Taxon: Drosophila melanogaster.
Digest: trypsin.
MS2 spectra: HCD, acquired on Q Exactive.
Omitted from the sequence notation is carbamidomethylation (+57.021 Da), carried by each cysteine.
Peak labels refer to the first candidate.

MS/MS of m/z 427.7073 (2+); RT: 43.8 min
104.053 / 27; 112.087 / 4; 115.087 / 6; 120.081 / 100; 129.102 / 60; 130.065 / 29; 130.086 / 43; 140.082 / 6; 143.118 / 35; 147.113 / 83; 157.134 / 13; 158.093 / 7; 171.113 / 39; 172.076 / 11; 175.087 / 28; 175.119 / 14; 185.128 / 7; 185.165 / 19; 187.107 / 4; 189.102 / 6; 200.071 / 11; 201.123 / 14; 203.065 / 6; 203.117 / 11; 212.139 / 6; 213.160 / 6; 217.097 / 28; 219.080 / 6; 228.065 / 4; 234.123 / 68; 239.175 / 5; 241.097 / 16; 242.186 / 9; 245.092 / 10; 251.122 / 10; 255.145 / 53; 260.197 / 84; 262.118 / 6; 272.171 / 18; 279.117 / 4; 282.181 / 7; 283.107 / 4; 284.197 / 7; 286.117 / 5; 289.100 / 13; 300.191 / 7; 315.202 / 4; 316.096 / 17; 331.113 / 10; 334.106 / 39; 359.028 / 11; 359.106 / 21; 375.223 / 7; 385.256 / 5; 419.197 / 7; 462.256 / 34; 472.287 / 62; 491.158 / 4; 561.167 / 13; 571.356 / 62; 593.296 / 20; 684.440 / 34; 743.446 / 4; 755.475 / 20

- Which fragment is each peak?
  104.053 M immonium, 120.081 F immonium, 129.102 y1-H2O, 130.086 y1-NH3, 147.113 y1, 234.123 a2, 242.186 y2-H2O, 245.092 b2-NH3, 260.197 y2, 262.118 b2, 316.096 internal MSD-H2O, 334.106 internal MSD, 375.223 y3, 419.197 prec-NH3 2+, 462.256 y4, 593.296 y5

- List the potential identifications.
  NFMSDIK [99%]

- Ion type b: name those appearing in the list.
  b2.

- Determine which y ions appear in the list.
  y1, y2, y3, y4 and y5.

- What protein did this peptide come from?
  Bent, isoform F (bt, D1YSG0), residues 5281 to 5287.